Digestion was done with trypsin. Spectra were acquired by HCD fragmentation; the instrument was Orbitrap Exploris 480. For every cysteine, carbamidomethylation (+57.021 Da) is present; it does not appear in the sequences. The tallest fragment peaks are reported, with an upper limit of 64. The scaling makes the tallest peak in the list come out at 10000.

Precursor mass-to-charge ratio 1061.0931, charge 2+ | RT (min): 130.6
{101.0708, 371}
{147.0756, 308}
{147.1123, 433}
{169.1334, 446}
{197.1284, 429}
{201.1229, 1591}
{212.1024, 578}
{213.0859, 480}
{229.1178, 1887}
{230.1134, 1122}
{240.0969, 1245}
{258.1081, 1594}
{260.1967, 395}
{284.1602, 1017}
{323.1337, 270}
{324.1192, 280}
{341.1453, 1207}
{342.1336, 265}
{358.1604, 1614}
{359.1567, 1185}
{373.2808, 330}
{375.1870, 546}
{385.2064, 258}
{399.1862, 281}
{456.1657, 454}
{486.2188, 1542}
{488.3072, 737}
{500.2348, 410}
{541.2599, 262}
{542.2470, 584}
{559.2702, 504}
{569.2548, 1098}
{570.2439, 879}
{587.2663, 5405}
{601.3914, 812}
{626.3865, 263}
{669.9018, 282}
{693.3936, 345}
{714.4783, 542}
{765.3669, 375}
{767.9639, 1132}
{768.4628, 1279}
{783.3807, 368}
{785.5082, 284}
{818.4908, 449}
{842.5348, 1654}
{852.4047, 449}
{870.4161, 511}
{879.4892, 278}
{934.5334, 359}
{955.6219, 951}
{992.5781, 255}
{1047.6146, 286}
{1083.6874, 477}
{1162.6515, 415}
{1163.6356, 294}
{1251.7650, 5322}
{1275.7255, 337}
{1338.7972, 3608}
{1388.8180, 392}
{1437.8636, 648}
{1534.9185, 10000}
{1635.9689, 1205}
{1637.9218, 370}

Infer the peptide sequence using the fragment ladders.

The neutral mass is 2120.172 Da for the 2+ precursor at m/z 1061.0931.

y series from the C-terminal end, starting value H2O + H+ (19.018):
y1 147.1123: +128.0945 = K
y2 260.1967: +113.0844 = L/I
y3 373.2808: +113.0841 = L/I
y4 488.3072: +115.0264 = D
y5 601.3914: +113.0842 = L/I
y6 714.4783: +113.0869 = L/I
y7 785.5082: +71.0299 = A
y8 842.5348: +57.0266 = G
y9 955.6219: +113.0871 = L/I
y? 1251.7650: +296.1431 = residues not identified by this step
y? 1338.7972: +87.0322 = S
y? 1437.8636: +99.0664 = V
y? 1534.9185: +97.0549 = P
y? 1635.9689: +101.0504 = T
How far from the last y ion to MH+? 485.21 = residues not identified by this step

From the N-terminus, the b series, with one proton (1.007) as its origin:
b2 229.1178: +228.1105 = a gap (could be D + L/I, or E + V, or M + P, in either order)
b3 358.1604: +129.0426 = E
b4 486.2188: +128.0584 = Q
b5 587.2663: +101.0475 = T
b7 783.3807: +196.1144 = a gap (could be P + V, in either order)
b8 870.4161: +87.0354 = S

Sequence with mass gaps: {228.1105}EQTPVS{296.1431}LGALLDLLK. I and L are not distinguished.

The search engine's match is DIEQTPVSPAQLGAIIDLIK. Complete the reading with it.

DI weighs 228.111, for the gap of 228.1105.
PAQ weighs 296.148, for the gap of 296.1431.
Total: 2120.173 Da calculated, 2120.172 Da from the precursor.

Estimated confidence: 99%
Peaks accounted for: 101.0708: Imm-Q | 147.1123: y1 | 169.1334: int(PV-CO) | 197.1284: int(PV) | 201.1229: a2 | 212.1024: int(QT-H2O) | 229.1178: b2 | 230.1134: int(QT) | 240.0969: int(EQ-H2O) | 258.1081: int(EQ) | 260.1967: y2 | 284.1602: int(PVS) | 341.1453: int(EQT-H2O) | 358.1604: b3 | 359.1567: int(EQT) | 373.2808: y3 | 385.2064: int(TPVS) | 486.2188: b4 | 488.3072: y4 | 559.2702: a5 | 569.2548: b5-H2O | 570.2439: b5-NH3 | 587.2663: b5 | 601.3914: y5 | 626.3865: y12^2+ | 669.9018: y13^2+ | 714.4783: y6 | 767.9639: y15^2+ | 768.4628: y15^2+ isotope | 783.3807: b7 | 785.5082: y7 | 818.4908: y16^2+ | 842.5348: y8 | 852.4047: b8-H2O | 870.4161: b8 | 955.6219: y9 | 1251.7650: y12 | 1338.7972: y13 | 1437.8636: y14 | 1534.9185: y15 | 1635.9689: y16